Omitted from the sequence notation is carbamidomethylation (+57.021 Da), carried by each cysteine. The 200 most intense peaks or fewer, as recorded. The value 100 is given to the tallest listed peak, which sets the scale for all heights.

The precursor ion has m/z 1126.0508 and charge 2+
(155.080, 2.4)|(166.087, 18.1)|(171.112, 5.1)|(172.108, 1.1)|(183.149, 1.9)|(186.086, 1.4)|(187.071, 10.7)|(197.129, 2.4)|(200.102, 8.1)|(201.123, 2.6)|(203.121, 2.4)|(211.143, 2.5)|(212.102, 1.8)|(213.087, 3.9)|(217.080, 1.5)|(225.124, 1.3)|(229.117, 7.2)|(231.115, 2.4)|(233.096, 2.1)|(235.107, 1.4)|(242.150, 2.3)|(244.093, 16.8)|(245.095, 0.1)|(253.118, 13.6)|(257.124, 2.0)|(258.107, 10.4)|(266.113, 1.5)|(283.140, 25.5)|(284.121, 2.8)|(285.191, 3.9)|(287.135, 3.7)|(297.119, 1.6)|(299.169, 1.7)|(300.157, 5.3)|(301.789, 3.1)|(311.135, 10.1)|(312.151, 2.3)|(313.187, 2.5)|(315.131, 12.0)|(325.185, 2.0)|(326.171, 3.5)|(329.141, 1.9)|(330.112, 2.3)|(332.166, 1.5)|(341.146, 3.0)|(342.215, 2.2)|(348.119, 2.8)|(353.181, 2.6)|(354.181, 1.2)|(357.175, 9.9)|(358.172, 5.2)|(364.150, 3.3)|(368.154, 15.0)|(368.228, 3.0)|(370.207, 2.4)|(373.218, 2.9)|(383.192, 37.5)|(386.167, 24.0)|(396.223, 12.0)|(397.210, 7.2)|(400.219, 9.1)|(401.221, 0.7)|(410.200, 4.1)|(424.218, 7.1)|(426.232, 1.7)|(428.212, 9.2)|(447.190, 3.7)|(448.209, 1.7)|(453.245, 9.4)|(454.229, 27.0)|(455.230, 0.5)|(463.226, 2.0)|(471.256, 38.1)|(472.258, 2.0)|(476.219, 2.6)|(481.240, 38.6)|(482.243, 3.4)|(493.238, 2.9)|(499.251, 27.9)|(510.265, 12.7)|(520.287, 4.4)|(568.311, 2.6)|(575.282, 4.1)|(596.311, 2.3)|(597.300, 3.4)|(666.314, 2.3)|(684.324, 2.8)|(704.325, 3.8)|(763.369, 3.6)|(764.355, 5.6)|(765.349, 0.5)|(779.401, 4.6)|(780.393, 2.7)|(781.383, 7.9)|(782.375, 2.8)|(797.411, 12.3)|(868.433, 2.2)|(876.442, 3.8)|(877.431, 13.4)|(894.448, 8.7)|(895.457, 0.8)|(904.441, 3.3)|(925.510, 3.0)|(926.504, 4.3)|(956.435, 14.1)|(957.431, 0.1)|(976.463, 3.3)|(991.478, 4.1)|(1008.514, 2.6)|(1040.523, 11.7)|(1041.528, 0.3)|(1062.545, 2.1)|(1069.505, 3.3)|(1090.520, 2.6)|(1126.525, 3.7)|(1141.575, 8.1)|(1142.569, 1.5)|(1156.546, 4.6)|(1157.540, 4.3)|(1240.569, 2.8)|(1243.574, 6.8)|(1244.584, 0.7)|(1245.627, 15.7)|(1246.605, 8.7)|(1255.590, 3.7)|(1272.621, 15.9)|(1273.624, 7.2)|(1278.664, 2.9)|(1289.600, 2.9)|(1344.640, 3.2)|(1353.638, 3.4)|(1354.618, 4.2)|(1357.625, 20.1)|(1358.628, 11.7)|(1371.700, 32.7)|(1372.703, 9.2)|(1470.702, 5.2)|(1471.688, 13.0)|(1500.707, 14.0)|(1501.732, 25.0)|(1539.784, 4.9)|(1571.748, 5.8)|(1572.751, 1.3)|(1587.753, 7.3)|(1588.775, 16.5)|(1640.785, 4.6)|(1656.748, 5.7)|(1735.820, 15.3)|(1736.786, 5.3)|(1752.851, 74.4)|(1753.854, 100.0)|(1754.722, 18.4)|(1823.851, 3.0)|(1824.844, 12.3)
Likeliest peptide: LGEGAAPGQINSSLKDTMVESF, confident, 99%
Chemical formula: C96H155N25O35S
Monoisotopic mass: 2250.0838 Da
Mass error: +1.4 ppm
Explained intensity: 52%
Cleavages seen: 14 of 21
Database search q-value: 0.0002
Protein match: Eukaryotic translation initiation factor 6 (spd3, A0A8S8ZJT0)
Position in protein: 224-245
Observed mass: 2250.087 Da
Order not fixed by the main ion series: L1-G2, G8-Q9, K15-E20
Interpreted peaks: b18-NH3 (1753.854); y16 (1752.851); b6-H2O (481.240); a6 (471.256); b6 (499.251); PGQ internal (283.140); y12 (1357.625); y1 (166.087); GEG internal (244.093); y16-NH3 (1735.820); y8 (956.435); y2 (253.118); b10-NH3 (877.431); PGQIN internal (510.265); PGQI internal (396.223); GEGA internal (315.131); y12 M+1 (1358.628); EGA internal (258.107); b4 (357.175); b5 (428.212); a5 (400.219); b10 (894.448); GAA internal (200.102); b9 (781.383); y11 (1243.574); b9-NH3 (764.355); b3 (300.157); y13 (1470.702); b2 (171.112); y10 (1156.546); y10 M+1 (1157.540); b11-NH3 (991.478); b5-H2O (410.200); b10-H2O (876.442); DTMV internal (447.190); b9-H2O (763.369); PGQINS internal (597.300); b6-H2O M+1 (482.243); y9 (1069.505); y3-H2O (364.150); y19++ (976.463); y17 (1823.851); DTM internal (348.119); b11 (1008.514); a7 (568.311); KDTM internal (476.219); DTM-H2O internal (330.112); b7 (596.311); y4-H2O (463.226); a6 M+1 (472.258); EGAA internal (329.141); GQI internal (299.169); y2-H2O (235.107); b10 M+1 (895.457); a5 M+1 (401.221); y11 M+1 (1244.584); y8 M+1 (957.431); GEG internal M+1 (245.095)

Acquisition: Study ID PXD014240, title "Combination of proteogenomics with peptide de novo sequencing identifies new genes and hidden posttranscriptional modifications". Species of origin: Sordaria macrospora. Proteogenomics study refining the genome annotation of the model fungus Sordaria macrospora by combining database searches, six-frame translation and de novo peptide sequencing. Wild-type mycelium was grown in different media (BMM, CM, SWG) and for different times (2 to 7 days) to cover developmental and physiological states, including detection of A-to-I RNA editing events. Experimental condition: strain: R19027 (wild type); genotype: wild type; genome: PRJNA391581; material: mycelium; time: 7 days; medium: BMM liquid medium; method: trypsin digestion, pH 8. The protein sample was treated with trypsin for digestion.